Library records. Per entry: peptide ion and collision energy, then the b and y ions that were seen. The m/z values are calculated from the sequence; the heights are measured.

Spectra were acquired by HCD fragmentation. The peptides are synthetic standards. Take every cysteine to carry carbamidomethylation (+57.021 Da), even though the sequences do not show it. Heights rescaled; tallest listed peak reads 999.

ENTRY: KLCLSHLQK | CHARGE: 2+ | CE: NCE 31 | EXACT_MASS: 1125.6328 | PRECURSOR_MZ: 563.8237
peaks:
147.11 Th, 666 y1
242.19 Th, 92 b2
275.17 Th, 303 y2
370.20 Th, 247 b6++
388.26 Th, 128 y3
426.74 Th, 111 b7++
443.23 Th, 82 y7++
490.77 Th, 656 b8++
499.78 Th, 390 y8++
612.35 Th, 319 y5
725.43 Th, 299 y6
739.39 Th, 339 b6
852.48 Th, 571 b7
885.46 Th, 999 y7
980.53 Th, 314 b8
998.55 Th, 575 y8
END

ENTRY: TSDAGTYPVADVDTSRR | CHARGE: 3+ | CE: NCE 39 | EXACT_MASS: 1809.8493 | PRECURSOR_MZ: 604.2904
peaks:
175.12 Th, 545 y1
189.09 Th, 228 b2
260.15 Th, 96 y4++
304.11 Th, 274 b3
367.20 Th, 312 y6++
375.15 Th, 45 b4
418.25 Th, 35 y3
424.71 Th, 29 y7++
432.17 Th, 34 b5
460.23 Th, 104 y8++
509.77 Th, 58 y9++
519.30 Th, 326 y4
558.29 Th, 999 y10++
634.33 Th, 56 y5
639.83 Th, 258 y11++
690.35 Th, 138 y12++
718.86 Th, 394 y13++
733.40 Th, 178 y6
754.38 Th, 292 y14++
811.89 Th, 109 y15++
855.41 Th, 58 y16++
919.46 Th, 63 y8
1115.58 Th, 118 y10
END

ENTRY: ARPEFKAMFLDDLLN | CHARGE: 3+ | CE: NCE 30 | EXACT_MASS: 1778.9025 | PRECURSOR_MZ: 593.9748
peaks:
133.06 Th, 399 y1
228.15 Th, 124 b2
246.14 Th, 48 y2
454.24 Th, 67 b4
539.78 Th, 106 b9++
596.32 Th, 94 b10++
601.31 Th, 90 b5
653.83 Th, 233 b11++
702.37 Th, 87 y6
711.35 Th, 999 b12++
729.40 Th, 57 b6
767.89 Th, 481 b13++
800.44 Th, 51 b7
931.48 Th, 56 b8
END

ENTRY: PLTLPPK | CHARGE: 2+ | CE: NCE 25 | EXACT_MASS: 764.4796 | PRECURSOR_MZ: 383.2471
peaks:
147.11 Th, 63 y1
211.14 Th, 277 b2
244.17 Th, 150 y2
312.19 Th, 144 b3
341.22 Th, 999 y3
425.28 Th, 169 b4
454.30 Th, 80 y4
522.33 Th, 90 b5
555.35 Th, 512 y5
619.38 Th, 19 b6
668.43 Th, 383 y6
END

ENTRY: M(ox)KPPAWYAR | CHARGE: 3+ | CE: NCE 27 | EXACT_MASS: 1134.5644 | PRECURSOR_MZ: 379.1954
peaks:
175.12 Th, 161 y1
205.11 Th, 75 y3++
235.63 Th, 28 b4++
246.16 Th, 346 y2
271.14 Th, 9 b5++
276.14 Th, 73 b2
298.15 Th, 43 y4++
364.18 Th, 31 b6++
373.19 Th, 124 b3
382.20 Th, 26 y6++
409.22 Th, 999 y3
430.72 Th, 89 y7++
470.24 Th, 14 b4
494.77 Th, 22 y8++
541.28 Th, 166 b5
595.30 Th, 481 y4
666.34 Th, 90 y5
727.36 Th, 35 b6
763.39 Th, 34 y6
860.44 Th, 5 y7
END

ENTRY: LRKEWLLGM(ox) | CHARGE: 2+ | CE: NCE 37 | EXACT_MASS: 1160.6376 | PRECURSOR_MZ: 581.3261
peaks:
166.05 Th, 711 y1
223.07 Th, 999 y2
270.19 Th, 61 b2
336.16 Th, 175 y3
357.21 Th, 59 b5++
398.29 Th, 99 b3
413.75 Th, 173 b6++
449.24 Th, 21 y4
470.29 Th, 81 b7++
498.80 Th, 27 b8++
527.33 Th, 246 b4
713.41 Th, 365 b5
826.49 Th, 734 b6
939.58 Th, 450 b7
996.60 Th, 201 b8
END